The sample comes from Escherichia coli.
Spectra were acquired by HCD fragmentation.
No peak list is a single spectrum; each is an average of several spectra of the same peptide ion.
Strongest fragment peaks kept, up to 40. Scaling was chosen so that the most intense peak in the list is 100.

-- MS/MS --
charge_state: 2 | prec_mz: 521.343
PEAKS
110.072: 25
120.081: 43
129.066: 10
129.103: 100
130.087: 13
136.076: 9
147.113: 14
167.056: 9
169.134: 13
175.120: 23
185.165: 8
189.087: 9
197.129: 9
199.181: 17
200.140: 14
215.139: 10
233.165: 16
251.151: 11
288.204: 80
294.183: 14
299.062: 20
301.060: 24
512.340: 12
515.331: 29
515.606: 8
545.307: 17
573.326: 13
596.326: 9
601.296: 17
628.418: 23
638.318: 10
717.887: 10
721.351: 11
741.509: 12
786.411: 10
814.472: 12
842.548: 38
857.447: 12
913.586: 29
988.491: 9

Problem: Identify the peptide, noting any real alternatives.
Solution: KATLLGLGLR, very strong, 99%

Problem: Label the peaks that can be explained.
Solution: 175.12 -> y_1; 200.14 -> b_2; 288.20 -> y_2; 512.34 -> precursor-H2O 2+; 515.33 -> y_5; 628.42 -> y_6; 842.55 -> y_8; 913.59 -> y_9